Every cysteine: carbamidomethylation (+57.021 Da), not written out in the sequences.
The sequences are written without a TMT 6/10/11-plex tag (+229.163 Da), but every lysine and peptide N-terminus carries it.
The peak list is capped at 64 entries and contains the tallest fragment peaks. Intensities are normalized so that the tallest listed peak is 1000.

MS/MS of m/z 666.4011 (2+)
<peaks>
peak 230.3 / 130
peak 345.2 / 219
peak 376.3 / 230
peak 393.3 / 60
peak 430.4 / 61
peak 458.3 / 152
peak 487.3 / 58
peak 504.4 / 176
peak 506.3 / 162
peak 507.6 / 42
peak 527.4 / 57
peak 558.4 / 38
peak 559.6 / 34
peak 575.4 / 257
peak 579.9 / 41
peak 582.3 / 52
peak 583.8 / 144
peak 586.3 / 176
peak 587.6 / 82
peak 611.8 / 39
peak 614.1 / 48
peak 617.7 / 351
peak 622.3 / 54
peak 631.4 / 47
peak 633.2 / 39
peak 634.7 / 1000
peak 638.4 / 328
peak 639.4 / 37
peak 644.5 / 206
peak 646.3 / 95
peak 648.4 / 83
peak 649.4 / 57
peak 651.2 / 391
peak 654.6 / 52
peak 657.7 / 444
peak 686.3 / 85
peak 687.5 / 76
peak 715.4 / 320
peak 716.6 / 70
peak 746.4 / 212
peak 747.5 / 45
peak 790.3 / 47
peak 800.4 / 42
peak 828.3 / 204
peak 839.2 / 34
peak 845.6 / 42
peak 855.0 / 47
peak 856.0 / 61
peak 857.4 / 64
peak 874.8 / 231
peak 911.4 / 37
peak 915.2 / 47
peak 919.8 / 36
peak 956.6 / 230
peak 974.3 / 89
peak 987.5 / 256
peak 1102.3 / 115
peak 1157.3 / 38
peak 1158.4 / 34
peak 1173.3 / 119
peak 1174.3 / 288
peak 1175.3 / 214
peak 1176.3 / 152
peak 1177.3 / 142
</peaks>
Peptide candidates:
#1 DLQELQK - confident
Calculated mass: 1330.7862 Da | Intensity explained: 39% | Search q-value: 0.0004 | Protein: Lipid droplet assembly factor 1 (LDAF1, Q96B96) | Organism: Homo sapiens | Measured neutral mass: 1330.788 Da | Order taken from the database: none
Peak annotations:
345.2 → b1
376.3 → y1
430.4 → a2
458.3 → b2
487.3 → y2-NH3
504.4 → y2
558.4 → a3
586.3 → b3
617.7 → y3
657.7 → prec-H2O^2
715.4 → b4
746.4 → y4
747.5 → y4 iso1
828.3 → b5
874.8 → y5
956.6 → b6
987.5 → y6

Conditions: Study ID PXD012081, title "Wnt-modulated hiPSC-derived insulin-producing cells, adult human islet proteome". The biological source of the sample is Homo sapiens. Experimental condition: run type: fraction series; material: hiPSC-derived pancreatic endocrine cells and adult pancreatic islets (mixed in TMT pool); extract: basic pH reversed-phase peptide fraction. Proteins were cut into peptides with trypsin. The spectra come from Orbitrap Fusion, and fragmentation was by CID. Expect fragment mass errors of up to 0.5 m/z.